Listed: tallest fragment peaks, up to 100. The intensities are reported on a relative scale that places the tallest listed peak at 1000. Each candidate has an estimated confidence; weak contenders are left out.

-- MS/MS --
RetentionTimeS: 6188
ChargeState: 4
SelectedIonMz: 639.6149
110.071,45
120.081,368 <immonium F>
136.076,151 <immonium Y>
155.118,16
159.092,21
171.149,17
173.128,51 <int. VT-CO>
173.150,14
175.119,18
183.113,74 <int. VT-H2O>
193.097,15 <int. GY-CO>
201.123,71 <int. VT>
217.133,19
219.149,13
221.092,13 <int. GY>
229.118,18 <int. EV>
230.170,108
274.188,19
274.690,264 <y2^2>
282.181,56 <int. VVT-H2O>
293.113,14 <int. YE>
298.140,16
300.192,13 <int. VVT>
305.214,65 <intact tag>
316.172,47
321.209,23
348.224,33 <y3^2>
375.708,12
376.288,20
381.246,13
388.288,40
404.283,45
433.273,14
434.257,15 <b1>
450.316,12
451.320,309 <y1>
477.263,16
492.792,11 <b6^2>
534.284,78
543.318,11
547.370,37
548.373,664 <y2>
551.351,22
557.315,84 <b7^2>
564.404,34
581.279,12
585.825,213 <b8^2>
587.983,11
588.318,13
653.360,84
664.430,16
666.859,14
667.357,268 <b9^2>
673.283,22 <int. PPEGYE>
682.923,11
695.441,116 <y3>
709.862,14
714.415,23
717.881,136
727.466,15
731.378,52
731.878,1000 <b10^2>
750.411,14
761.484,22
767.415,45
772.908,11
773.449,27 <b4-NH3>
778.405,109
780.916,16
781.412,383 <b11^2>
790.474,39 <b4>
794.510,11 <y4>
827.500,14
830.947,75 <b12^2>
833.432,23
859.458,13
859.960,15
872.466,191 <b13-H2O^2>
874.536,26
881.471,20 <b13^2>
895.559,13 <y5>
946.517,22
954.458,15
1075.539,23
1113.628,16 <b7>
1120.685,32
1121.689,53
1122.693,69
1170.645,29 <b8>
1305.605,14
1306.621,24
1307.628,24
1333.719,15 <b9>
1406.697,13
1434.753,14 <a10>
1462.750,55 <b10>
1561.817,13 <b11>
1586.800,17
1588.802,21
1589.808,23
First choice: (tmtpro)-ERVTPPEGYEVVTVFPK(tmtpro)
How sure: 99%
Modified residues: a TMTpro tag on the N-terminus and a TMTpro tag on K17; Elemental formula: C106[13C]14H189N23[15N]4O33; Calculated mass: 2554.4292 Da; Bonds covered: 13 of 16; Protein's organism: Homo sapiens; Residues the ladder does not order: R2-T4

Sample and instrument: In terms of species, the sample is from Homo sapiens. The protein sample was treated with trypsin for digestion. The fragmentation method was HCD, and the measurements were made on Orbitrap Exploris 480.